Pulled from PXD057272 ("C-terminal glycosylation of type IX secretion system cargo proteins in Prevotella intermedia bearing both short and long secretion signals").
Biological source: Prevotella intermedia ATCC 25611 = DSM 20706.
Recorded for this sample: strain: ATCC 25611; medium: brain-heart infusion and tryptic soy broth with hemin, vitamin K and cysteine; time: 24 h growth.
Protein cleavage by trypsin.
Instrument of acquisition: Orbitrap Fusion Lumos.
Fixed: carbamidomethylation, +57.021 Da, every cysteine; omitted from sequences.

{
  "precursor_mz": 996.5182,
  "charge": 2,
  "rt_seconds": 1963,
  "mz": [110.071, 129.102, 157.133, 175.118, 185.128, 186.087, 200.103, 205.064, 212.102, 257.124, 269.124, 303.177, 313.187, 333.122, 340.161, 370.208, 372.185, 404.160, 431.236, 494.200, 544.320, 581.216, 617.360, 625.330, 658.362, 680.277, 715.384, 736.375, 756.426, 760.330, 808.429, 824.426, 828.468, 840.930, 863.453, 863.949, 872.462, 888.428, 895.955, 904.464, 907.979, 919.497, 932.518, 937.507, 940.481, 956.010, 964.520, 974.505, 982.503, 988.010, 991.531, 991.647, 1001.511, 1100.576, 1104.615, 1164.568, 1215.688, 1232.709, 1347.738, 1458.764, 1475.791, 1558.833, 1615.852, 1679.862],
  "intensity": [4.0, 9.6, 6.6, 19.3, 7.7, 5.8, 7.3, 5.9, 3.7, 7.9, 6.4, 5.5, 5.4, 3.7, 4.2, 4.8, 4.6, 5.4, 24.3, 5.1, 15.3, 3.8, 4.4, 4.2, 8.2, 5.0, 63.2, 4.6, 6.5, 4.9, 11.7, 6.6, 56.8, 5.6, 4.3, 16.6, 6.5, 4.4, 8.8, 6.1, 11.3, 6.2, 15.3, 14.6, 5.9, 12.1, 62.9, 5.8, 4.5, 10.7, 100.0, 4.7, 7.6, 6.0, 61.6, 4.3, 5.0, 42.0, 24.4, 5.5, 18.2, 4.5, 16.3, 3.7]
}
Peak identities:
991.531: y9+
715.384: y7+
964.520: p-CH4SO++
1104.615: y10+
828.468: y8+
1232.709: y11+
1347.738: y12+
431.236: y4+
175.118: y1+
1475.791: y13+
1615.852: y15-CH4SO+
544.320: y5+
937.507: b9-CH4SO+
988.010: p-NH3++
658.362: y6+
257.124: int AQG
185.128: b2+
1001.511: b9+
200.103: int AQ
157.133: a2+
824.426: b8-CH4SO+
872.462: y16-CH4SO++
904.464: y16++
1100.576: b10-CH4SO+
205.064: int GM(+15.99)
974.505: y9-NH3+
186.087: int QG
1458.764: y13-NH3+
303.177: y2+
313.187: b3+
404.160: int AQGM(+15.99)
1215.688: y11-NH3+
760.330: b7+
370.208: b4+
372.185: int QDK
1558.833: y14-CH4SO+
888.428: b8+
1164.568: b10+
333.122: int QGM(+15.99)
1679.862: y15+
Proposed sequence: IAQGM(+15.99)QDKLYLGNLGAQR (near certain)
Mods: oxidation on M5 | Formula: C85H142N26O27S | Error: -2.0 ppm | Share of listed intensity explained: 80% | Bond coverage: 15 of 17 | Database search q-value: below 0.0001 | Precursor neutral mass: 1991.022 Da